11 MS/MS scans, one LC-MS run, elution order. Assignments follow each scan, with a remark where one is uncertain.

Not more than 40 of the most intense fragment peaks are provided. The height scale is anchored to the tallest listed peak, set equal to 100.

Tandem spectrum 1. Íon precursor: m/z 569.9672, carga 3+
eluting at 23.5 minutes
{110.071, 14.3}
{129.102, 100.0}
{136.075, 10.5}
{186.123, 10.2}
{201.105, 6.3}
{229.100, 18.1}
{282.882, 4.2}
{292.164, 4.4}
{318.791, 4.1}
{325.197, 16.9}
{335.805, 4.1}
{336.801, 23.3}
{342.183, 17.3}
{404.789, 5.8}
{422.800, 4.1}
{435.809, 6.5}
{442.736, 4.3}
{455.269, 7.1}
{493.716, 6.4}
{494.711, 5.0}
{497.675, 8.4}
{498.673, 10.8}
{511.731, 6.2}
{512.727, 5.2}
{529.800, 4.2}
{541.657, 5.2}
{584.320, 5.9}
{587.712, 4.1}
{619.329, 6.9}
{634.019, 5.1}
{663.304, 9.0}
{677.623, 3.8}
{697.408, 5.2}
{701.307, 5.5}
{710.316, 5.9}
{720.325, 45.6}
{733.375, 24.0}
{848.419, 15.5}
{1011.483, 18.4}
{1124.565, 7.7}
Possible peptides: {"GGKPMIIYKGGTSREGG": "high"}
Precursor error: +1.4 ppm
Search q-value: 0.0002
Protein: Gelsolin (GSN, P06396)
Protein's organism: Homo sapiens
Peaks accounted for:
720.325 y8
733.375 y14^2+
1011.483 y10
342.183 PMI internal
848.419 y9
136.075 immonium Y
663.304 y7
1124.565 y11
455.269 PMII internal
619.329 y12^2+
584.320 b6
697.408 b7

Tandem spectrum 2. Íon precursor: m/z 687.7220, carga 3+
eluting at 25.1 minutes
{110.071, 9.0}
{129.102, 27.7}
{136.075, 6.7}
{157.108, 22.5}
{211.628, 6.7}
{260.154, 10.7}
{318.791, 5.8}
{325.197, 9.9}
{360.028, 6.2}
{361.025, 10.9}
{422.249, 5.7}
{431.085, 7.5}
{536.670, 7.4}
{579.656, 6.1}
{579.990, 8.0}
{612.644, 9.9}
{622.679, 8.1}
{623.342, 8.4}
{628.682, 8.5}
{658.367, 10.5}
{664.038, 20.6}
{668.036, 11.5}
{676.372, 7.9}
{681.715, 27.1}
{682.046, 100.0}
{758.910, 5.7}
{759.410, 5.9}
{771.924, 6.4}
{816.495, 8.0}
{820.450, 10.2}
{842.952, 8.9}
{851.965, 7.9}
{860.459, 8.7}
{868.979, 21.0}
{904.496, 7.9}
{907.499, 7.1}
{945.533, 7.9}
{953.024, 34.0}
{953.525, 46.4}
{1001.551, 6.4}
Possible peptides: {"RPAPPPISGGGYRARPAKAAA": "high"}
Precursor error: +2.4 ppm
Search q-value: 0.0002
Protein: Fibrinogen beta chain (FGB, P02675)
Protein's organism: Homo sapiens
Peaks accounted for:
682.046 prec-NH3^3+
953.525 y20^2+ iso1
953.024 y20^2+
681.715 prec-H2O^3+
868.979 y18^2+
260.154 b5^2+
820.450 y17^2+
325.197 b3
842.952 b17-NH3^2+
860.459 y18-NH3^2+
623.342 y13^2+
579.990 y18^3+ iso1
904.496 y19^2+
136.075 immonium Y
211.628 b4^2+
771.924 y16^2+
579.656 y18^3+
759.410 b15-NH3^2+ iso1
422.249 b4
758.910 b15-NH3^2+

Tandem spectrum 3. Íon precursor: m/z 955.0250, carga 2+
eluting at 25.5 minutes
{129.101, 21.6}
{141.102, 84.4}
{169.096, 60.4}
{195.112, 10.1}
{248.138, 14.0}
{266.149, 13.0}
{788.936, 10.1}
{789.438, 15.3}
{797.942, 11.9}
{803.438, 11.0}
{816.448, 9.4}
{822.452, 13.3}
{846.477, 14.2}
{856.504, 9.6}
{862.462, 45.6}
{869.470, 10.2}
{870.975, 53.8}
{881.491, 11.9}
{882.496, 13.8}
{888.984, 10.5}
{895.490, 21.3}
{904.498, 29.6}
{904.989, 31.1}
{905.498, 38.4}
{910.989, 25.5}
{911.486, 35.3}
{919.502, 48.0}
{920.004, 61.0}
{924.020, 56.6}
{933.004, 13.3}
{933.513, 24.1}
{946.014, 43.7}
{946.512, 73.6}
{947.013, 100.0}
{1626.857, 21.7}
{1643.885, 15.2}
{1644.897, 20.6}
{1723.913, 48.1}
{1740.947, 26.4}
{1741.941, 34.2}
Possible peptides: {"APPPISGGGYRARPAKAAAT": "high"}
Precursor error: +1.3 ppm
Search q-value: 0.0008
Protein: Fibrinogen beta chain (FGB, P02675)
Protein's organism: Homo sapiens
Peaks accounted for:
947.013 prec-NH3^2+ iso1
141.102 a2
946.512 prec-NH3^2+
920.004 y19^2+ iso1
169.096 b2
870.975 y18^2+
1723.913 y18-NH3
919.502 y19^2+
862.462 y18-NH3^2+
946.014 prec-H2O^2+
911.486 y19-NH3^2+ iso1
1741.941 y18 iso1
1740.947 y18
910.989 y19-NH3^2+
1626.857 y17-NH3
895.490 b19^2+
1644.897 y17 iso1
789.438 b16^2+ iso1
1643.885 y17
248.138 b3-H2O
822.452 y17^2+
266.149 b3
788.936 b16^2+
195.112 PP internal
856.504 y9

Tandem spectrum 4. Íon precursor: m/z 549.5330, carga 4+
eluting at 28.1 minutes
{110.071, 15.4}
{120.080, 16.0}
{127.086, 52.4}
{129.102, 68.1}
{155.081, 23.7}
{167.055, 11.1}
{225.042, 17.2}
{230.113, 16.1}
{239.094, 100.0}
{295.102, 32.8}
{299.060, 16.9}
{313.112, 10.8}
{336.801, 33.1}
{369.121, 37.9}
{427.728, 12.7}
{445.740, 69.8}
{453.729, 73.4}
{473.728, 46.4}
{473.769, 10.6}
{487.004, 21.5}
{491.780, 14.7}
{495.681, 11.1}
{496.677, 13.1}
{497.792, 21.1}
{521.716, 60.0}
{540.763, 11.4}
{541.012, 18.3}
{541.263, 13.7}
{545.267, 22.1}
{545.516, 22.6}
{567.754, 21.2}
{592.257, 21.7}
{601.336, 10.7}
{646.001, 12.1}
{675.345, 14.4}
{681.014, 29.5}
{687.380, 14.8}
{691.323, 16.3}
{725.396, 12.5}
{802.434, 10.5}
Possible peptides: {"GPTQEFKKRTTVMVKNEDS": "low"}
Peaks accounted for:
127.086 a2
681.014 y17^3+
155.081 b2
592.257 y5
691.323 y6
120.080 immonium F
687.380 b12^2+
802.434 b14^2+

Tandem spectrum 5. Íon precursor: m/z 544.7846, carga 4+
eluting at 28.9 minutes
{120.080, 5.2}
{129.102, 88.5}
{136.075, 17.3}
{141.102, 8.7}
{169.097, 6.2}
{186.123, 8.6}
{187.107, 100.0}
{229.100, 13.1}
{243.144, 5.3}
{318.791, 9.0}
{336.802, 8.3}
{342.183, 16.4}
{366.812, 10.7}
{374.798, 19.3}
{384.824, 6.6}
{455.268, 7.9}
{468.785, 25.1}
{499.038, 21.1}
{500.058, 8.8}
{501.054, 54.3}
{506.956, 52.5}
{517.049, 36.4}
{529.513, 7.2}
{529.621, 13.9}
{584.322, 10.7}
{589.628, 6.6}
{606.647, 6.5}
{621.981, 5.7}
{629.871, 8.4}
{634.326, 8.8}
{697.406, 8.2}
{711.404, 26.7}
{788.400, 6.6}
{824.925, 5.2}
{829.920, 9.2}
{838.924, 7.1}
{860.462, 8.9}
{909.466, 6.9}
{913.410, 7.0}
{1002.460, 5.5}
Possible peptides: {"GGKPMIIYKGGTSREGGQTAPA": "high"}
Precursor error: -0.6 ppm
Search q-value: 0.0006
Protein: Gelsolin (GSN, P06396)
Protein's organism: Homo sapiens
Peaks accounted for:
187.107 y2
136.075 immonium Y
342.183 PMI internal
584.322 b6
860.462 b8
697.406 b7
455.268 PMII internal
909.466 b18^2+
606.647 b18^3+
169.097 y2-H2O
243.144 b3

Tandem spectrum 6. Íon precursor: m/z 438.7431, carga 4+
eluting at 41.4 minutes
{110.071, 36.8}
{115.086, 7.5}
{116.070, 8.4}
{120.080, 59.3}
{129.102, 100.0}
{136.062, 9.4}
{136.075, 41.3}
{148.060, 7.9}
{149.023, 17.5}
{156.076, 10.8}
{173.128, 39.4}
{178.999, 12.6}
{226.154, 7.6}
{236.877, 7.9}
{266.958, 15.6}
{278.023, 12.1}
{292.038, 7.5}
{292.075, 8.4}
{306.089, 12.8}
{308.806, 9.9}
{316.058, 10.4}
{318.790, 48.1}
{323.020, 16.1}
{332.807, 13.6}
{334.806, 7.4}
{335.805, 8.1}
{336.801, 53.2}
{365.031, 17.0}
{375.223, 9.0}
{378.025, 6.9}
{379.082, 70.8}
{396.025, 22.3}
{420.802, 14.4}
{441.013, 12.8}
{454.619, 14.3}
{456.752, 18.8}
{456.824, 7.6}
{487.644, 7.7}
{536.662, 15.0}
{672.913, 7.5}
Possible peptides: {"SLKLYHAFSAMKKVE": "low"}
Peaks accounted for:
120.080 immonium F
136.075 immonium Y
173.128 a2
110.071 immonium H
375.223 y3
148.060 y1

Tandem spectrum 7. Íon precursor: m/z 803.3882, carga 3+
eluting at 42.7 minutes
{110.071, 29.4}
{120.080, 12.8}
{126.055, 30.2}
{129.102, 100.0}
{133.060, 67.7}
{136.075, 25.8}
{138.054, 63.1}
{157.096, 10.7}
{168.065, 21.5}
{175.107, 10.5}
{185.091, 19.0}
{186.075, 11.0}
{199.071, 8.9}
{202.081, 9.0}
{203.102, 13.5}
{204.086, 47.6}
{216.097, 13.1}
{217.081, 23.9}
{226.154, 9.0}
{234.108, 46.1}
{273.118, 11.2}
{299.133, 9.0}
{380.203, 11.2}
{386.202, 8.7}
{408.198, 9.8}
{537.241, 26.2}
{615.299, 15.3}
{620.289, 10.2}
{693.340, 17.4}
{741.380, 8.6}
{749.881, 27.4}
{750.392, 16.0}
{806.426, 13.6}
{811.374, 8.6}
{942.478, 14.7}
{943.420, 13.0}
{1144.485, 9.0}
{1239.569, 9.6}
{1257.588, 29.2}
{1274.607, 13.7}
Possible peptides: {"GVNHEKYDNSLKIISNASCTTN": "very high"}
Precursor error: -0.4 ppm
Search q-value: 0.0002
Protein: Glyceraldehyde-3-phosphate dehydrogenase (GAPDH, P04406)
Protein's organism: Homo sapiens
Peaks accounted for:
129.102 a2
133.060 y1
234.108 y2
110.071 immonium H
1257.588 b11
749.881 b13^2+
537.241 b5
136.075 immonium Y
217.081 y2-NH3
185.091 TT-H2O internal
693.340 b12^2+
942.478 b17^2+
806.426 b14^2+
203.102 TT internal
216.097 y2-H2O
943.420 b8
273.118 SNA internal
380.203 a4
157.096 b2
175.107 TT-CO internal
620.289 b11-H2O^2+
408.198 b4
1239.569 b11-H2O
202.081 NS internal
1144.485 b10
386.202 ISNA internal
811.374 b7-NH3

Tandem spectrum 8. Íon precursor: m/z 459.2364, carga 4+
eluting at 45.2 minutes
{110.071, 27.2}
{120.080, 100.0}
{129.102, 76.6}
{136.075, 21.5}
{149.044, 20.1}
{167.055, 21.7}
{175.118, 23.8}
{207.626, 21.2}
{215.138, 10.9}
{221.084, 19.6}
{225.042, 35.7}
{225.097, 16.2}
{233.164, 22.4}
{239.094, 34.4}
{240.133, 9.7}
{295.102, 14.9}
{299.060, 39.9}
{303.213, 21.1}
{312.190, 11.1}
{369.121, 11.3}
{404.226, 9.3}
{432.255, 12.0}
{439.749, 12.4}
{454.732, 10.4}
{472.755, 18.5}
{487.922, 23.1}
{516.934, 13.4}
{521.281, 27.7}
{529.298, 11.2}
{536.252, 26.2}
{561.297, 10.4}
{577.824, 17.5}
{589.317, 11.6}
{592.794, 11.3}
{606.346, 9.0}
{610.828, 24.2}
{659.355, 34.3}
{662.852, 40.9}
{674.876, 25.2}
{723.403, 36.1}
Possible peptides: {"EGVSHFFRELAEEKR": "very high"}
Precursor error: -0.2 ppm
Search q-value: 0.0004
Protein: Ferritin light chain (FTL, P02792)
Protein's organism: Homo sapiens
Peaks accounted for:
120.080 immonium F
662.852 y10^2+
110.071 immonium H
536.252 b9-H2O^2+
175.118 y1
487.922 y11^3+
207.626 y3-H2O^2+
303.213 y2
516.934 y12^3+
432.255 y3
589.317 y9^2+
592.794 b10-H2O^2+
561.297 y4
454.732 prec-H2O^4+

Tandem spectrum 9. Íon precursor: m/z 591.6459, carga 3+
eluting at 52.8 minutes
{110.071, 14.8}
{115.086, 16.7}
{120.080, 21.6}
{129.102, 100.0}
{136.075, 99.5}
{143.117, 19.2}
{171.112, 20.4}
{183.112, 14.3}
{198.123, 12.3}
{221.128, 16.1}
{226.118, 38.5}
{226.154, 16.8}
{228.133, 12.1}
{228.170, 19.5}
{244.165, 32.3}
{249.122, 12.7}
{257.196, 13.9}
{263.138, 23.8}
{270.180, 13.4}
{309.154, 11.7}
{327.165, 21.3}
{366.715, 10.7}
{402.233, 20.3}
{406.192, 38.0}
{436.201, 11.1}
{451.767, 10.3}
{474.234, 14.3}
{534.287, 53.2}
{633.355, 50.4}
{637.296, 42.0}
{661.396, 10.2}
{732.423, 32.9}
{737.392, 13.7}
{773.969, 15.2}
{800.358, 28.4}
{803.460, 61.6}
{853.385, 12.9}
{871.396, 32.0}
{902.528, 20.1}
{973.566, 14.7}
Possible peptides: {"PQTFYYAVAVVKKDSG": "very high"}
Precursor error: +0.8 ppm
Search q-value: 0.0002
Protein: Serotransferrin (TF, P02787)
Protein's organism: Homo sapiens
Peaks accounted for:
136.075 immonium Y
803.460 y8
534.287 y5
633.355 y6
637.296 b5
226.118 b2
406.192 y4
732.423 y7
871.396 b7
800.358 b6
120.080 immonium F
327.165 b3
171.112 AV internal
402.233 y8^2+
902.528 y9
228.170 VK internal
143.117 AV-CO internal
221.128 TF-CO internal
973.566 y10
474.234 b4
257.196 KK internal
270.180 VAV internal
853.385 b7-H2O
249.122 TF internal
198.123 a2
309.154 b3-H2O
366.715 y7^2+
451.767 y9^2+

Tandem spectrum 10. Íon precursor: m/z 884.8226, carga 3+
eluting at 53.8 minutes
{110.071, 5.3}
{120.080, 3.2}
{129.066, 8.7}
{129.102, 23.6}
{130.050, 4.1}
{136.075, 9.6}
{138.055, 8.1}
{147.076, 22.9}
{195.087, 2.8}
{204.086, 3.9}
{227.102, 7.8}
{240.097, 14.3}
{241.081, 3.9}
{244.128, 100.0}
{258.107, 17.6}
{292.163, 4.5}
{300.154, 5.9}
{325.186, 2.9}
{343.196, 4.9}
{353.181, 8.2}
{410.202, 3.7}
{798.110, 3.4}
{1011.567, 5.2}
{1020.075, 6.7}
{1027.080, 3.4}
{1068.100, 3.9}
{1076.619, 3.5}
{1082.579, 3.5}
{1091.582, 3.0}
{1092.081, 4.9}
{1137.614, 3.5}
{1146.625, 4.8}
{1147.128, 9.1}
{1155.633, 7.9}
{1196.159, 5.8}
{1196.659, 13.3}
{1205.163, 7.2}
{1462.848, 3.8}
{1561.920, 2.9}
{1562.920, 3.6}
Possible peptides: {"EQLGEYKFQNALLVRYTKKVPQ": "low"}
Peaks accounted for:
244.128 y2
147.076 y1
258.107 b2
240.097 b2-H2O
1196.659 b20-NH3^2+
136.075 immonium Y
1147.128 b19-H2O^2+ iso1
129.066 y1-H2O
353.181 b3-H2O
1155.633 b19^2+
227.102 y2-NH3
1205.163 b20^2+
300.154 LGE internal
1196.159 b20-H2O^2+
343.196 y3
1092.081 b18^2+ iso1
1146.625 b19-H2O^2+
292.163 YK internal
130.050 y1-NH3
241.081 b2-NH3
410.202 b4-H2O
1082.579 b18-H2O^2+
120.080 immonium F
1091.582 b18^2+
325.186 y3-H2O

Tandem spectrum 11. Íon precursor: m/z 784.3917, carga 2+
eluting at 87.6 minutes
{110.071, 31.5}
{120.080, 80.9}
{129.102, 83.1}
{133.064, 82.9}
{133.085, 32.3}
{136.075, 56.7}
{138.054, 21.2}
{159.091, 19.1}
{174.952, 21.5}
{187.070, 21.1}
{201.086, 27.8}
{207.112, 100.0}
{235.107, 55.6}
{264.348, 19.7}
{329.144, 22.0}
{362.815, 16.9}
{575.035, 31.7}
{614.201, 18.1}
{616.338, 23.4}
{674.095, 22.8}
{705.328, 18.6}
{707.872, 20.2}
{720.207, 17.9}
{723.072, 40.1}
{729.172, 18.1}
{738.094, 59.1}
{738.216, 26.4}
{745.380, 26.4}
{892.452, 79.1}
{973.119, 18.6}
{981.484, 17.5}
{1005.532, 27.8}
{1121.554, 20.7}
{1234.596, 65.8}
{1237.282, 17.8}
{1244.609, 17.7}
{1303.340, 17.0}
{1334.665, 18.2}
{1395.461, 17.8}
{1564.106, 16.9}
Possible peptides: {"SFVNDIFERIAGEA": "high"}
Precursor error: +0.7 ppm
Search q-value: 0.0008
Peaks accounted for:
207.112 a2
120.080 immonium F
892.452 y8
1234.596 y11
235.107 b2
1005.532 y9
201.086 y2-H2O
745.380 y7
616.338 y6
329.144 y4-H2O

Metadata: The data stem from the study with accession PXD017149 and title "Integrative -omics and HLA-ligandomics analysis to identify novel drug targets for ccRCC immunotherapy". Sample origin: Homo sapiens. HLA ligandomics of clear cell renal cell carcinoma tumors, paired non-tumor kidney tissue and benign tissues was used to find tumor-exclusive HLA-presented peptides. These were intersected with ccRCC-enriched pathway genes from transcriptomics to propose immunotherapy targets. HLA class I (W6/32) and class II (Tü39, L243) peptide complexes immunoaffinity purified from tissue; peptides analysed by reversed-phase nanoLC-MS/MS on LTQ Orbitrap, five technical replicates per sample; Proteome Discoverer search, unspecific cleavage, 5% FDR. Sample conditions: material: tumor tissue; clinical group: clear cell renal cell carcinoma; extract: HLA class II peptides (Tü39 and L243 immunoprecipitation). Prep note: protease digestion skipped. The measurements used LTQ Orbitrap as the mass spectrometer and HCD for fragmentation.